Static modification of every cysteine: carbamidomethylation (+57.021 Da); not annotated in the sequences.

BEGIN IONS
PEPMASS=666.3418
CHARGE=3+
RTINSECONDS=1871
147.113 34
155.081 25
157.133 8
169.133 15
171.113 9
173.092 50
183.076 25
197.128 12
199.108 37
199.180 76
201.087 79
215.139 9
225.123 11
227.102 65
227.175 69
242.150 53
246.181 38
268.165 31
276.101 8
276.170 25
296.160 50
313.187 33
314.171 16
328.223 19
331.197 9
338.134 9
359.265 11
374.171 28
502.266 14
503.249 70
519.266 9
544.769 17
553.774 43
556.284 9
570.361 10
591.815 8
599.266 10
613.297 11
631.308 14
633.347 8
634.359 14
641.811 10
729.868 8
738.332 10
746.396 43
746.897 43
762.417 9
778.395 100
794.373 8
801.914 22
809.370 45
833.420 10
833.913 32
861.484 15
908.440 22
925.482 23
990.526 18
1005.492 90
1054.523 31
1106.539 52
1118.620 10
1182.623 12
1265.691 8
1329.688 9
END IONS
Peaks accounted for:
147.113	y(1) +K
246.181	y(2) +V
359.265	y(3) +I
634.359	y(5) +M(+15.99)Q
762.417	y(6) +Q
925.482	y(7) +Y
1054.523	y(8) +E
1182.623	y(9) +K
591.815	y(9)++
1329.688	y(10) +F
729.868	y(11)++ +E
778.395	y(12)++ +P
201.087	b(2) +EA
314.171	b(3) +L
570.361	y(5)-CH4SO
861.484	y(7)-CH4SO
990.526	y(8)-CH4SO
1118.620	y(9)-CH4SO
1265.691	y(10)-CH4SO
746.396	y(12)-CH4SO++
833.420	y(13)-H2O++
833.913	y(13)-NH3++
183.076	b(2)-H2O
296.160	b(3)-H2O
173.092	a(2)
313.187	ALQ internal
374.171	PEF internal
502.266	PEFK internal
631.308	PEFKE internal
794.373	PEFKEY internal
746.897	y(12)-CH4SO++ 13C
Sequences that fit:
  EALQPEFKEYQM(+15.99)QIVK (almost certain)
Mods: oxidation on M12
Chemical formula: C90H141N21O28S
Calculated monoisotopic mass: 1995.9976 Da
Mass error: +3.0 ppm
Matched intensity: 47%
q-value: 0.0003
Protein: Serine hydroxymethyltransferase (glyA, L7VM08)
Protein positions: 274-289
Protein's organism: Thermoclostridium stercorarium
Neutral mass: 1996.004 Da

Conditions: Experimental condition: organism: SEM1b microbial consortium (Ruminiclostridium thermocellum, Coprothermobacter proteolyticus, Methanothermobacter thermautotrophicus and others); material: cells from culture; medium: spruce cellulose medium; time: 23 h. Digest: trypsin. Fragmentation: HCD; instrument: Q Exactive.